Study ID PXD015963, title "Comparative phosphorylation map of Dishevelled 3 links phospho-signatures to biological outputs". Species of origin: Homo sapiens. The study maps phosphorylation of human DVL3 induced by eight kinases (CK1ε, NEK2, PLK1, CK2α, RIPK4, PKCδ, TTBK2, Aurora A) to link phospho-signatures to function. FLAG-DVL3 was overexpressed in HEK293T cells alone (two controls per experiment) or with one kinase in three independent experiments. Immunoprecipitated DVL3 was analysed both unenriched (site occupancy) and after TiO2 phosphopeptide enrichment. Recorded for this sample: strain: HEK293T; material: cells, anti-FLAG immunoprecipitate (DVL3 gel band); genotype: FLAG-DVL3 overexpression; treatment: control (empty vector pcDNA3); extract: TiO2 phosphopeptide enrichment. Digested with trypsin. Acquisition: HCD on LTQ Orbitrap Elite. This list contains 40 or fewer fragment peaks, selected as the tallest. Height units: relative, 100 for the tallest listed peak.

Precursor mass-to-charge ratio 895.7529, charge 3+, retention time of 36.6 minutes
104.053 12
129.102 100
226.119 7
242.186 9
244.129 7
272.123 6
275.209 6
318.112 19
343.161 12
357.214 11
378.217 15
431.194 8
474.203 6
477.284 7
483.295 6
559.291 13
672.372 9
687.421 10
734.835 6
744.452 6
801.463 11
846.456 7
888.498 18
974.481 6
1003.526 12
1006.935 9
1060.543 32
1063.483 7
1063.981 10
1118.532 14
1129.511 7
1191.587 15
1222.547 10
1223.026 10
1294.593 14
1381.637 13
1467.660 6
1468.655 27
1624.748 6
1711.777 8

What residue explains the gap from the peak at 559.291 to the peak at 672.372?
The difference is 113.081, which corresponds to leucine or isoleucine (L/I), residue mass 113.084.

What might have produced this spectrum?
* IKDAMICAGASGVSSCMGDSGGPLVCKK (confidence 0.99)

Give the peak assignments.
imm M at 104.053 | y1-H2O at 129.102 | b2 at 242.186 | KD internal at 244.129 | y2 at 275.209 | DAM internal at 318.112 | b3 at 357.214 | y3 at 378.217 | DAMI internal at 431.194 | y4 at 477.284 | b5 at 559.291 | b6 at 672.372 | y6 at 687.421 | y15++ at 734.835 | y7 at 744.452 | y8 at 801.463 | y9 at 888.498 | b10 at 974.481 | y10 at 1003.526 | y11 at 1060.543 | y23++ at 1063.981 | b12 at 1118.532 | y24++ at 1129.511 | y12 at 1191.587 | y26++ at 1222.547 | y13 at 1294.593 | y14 at 1381.637 | y15 at 1468.655 | y17 at 1624.748 | y18 at 1711.777

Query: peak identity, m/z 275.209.
That peak, m/z 275.209, is y2: the last 2 residues (KK), charge 1+.

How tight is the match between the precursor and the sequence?
The calculated m/z comes out at 895.7561, for an error of -3.6 ppm.

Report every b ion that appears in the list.
b2, b3, b5, b6, b10 and b12.

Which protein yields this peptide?
Chymotrypsinogen A (P00766, Bos taurus), residues 176 to 203.